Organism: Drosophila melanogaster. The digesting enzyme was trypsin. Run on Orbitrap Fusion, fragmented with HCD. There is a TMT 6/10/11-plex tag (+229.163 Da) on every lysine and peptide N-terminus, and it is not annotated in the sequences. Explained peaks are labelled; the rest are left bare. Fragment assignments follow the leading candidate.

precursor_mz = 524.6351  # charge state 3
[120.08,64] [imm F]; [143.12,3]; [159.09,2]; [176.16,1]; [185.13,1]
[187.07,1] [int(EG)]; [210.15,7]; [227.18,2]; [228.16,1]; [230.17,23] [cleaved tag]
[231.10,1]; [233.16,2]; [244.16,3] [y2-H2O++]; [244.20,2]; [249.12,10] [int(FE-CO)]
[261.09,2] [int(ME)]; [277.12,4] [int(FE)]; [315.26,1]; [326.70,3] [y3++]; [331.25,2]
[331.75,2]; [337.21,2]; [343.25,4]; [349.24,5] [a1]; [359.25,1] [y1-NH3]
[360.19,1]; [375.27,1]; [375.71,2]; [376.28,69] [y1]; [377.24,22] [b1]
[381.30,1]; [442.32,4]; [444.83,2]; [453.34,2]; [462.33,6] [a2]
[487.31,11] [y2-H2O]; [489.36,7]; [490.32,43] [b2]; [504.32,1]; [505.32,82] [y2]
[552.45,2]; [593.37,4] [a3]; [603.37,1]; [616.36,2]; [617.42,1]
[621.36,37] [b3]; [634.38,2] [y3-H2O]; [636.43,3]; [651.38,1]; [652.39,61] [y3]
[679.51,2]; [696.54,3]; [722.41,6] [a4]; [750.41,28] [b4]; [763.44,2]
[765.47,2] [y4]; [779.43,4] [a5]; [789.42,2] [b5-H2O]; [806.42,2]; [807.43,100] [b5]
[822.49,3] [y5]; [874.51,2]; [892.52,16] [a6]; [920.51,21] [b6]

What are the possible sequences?
- FLMEGLFEK, 0.99

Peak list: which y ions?
y1, y2, y3, y4 and y5.

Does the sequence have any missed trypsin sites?
No missed sites.

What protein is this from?
Protoporphyrinogen oxidase (Ppox, Q9U8D0), residues 180 to 188.

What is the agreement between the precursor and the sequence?
The mass error is 0.0 ppm, as the calculated m/z is 524.6351.